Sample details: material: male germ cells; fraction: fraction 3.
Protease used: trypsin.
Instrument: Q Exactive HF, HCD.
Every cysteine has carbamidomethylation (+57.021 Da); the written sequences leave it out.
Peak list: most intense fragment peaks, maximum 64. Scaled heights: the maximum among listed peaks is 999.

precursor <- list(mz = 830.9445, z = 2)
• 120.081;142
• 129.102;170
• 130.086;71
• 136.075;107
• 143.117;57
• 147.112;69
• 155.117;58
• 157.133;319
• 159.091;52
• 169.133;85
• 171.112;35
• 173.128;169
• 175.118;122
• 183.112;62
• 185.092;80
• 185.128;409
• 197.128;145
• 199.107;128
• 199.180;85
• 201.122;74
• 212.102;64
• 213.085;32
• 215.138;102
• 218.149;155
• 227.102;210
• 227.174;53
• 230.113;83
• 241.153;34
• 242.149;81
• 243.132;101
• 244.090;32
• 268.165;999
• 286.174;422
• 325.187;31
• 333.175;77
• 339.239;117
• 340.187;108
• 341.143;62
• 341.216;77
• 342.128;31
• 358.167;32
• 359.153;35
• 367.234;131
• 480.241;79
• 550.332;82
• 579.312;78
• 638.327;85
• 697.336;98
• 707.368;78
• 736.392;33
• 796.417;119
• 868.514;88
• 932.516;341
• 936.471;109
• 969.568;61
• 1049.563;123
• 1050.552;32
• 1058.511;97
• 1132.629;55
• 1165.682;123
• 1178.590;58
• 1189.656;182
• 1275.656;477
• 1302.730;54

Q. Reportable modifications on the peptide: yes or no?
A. No, none.

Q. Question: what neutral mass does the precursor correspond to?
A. Take the m/z, subtract 1.00728, multiply what remains by 2, and you get 1659.874 Da.

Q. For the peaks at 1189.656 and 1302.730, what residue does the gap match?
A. Difference 113.074, in line with leucine or isoleucine (L/I) (residue mass 113.084).

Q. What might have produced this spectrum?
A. QTELGSLPVADVLYR
Conf.: secure

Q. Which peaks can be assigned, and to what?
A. immonium Y 136.08, y_1 175.12, b_2-H2O 212.10, b_2-NH3 213.09, b_2 230.11, b_3-H2O 341.14, b_3-NH3 342.13, b_3 359.15, y_4 550.33, y_6 736.39, y_8 932.52, y_10 1132.63, y_11 1189.66, y_12 1302.73
Likely interfering peptide: ALTVPELTQQVFDAK (2+, m/z 830.45): y_1 147.11, b_2 185.13, y_2 218.15, b_3 286.17, y_3 333.18, y_4 480.24, y_5 579.31, y_6 707.37, y_8 936.47, y_9 1049.56, y_11 1275.66